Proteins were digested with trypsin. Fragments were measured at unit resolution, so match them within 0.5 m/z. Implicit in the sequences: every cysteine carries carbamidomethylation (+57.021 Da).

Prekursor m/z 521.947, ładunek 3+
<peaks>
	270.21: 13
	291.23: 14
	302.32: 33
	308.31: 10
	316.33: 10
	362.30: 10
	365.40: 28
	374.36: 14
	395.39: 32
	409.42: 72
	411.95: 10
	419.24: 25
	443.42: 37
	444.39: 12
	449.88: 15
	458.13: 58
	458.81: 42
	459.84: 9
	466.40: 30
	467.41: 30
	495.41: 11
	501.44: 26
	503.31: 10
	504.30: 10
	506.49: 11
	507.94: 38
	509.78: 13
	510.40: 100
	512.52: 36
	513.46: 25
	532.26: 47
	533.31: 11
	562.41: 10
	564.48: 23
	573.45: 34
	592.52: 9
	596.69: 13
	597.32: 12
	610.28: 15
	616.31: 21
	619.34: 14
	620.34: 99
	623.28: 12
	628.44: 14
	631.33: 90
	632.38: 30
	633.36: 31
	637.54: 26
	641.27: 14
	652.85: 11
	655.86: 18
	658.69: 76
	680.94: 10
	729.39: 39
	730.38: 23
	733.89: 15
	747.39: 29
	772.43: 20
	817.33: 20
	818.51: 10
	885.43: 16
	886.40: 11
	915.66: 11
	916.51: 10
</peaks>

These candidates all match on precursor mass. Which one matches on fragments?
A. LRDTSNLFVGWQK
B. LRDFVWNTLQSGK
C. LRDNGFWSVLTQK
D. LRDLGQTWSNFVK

B.

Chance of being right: 99%
Fragment ions: y3 (291.23), y4 (419.24), y6 (633.36), y7 (747.39), y7++ (374.36), b2 (270.21), b5 (631.33), b5++ (316.33), b6 (817.33), b6++ (409.42), b7++ (466.40), b9++ (573.45), b10++ (637.54), b11++ (680.94), b9-H2O++ (564.48), b10-H2O++ (628.44), b8-H2O++ or y9-H2O++ (507.94), y5 or b4 (532.26), b5 isotope (632.38), b6 isotope (818.51)